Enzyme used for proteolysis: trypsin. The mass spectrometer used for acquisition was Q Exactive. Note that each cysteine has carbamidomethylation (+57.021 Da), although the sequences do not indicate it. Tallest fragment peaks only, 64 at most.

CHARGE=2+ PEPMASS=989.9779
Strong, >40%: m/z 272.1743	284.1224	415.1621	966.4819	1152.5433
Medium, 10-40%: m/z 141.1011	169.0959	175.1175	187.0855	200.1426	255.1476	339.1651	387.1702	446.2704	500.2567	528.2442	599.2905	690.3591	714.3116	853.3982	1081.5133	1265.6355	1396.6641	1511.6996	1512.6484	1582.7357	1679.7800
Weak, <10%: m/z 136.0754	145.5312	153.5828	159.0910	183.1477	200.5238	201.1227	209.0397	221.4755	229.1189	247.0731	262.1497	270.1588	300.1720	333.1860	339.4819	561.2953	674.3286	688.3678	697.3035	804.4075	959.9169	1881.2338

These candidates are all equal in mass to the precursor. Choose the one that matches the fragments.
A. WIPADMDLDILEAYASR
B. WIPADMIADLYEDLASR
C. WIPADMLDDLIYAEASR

B, peptide WIPADMIADLYEDLASR. Matched b and y fragment ions: 9 for A, 15 for B and 10 for C.

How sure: 99%
Peaks accounted for: y1 = 175.1175, y2 = 262.1497, y3 = 333.1860, y4 = 446.2704, y5 = 561.2953, y7 = 853.3982, y8 = 966.4819, y9 = 1081.5133, y10 = 1152.5433, y11 = 1265.6355, y12 = 1396.6641, y13 = 1511.6996, y14 = 1582.7357, y15 = 1679.7800, b2 = 300.1720, a2 = 272.1743, internal PA-CO = 141.1011, internal PA = 169.0959, internal DL-CO = 201.1227, internal DL = 229.1189, internal DM = 247.0731, internal PAD = 284.1224, internal PADM = 415.1621, internal PADMI = 528.2442, Y immonium = 136.0754, W immonium = 159.0910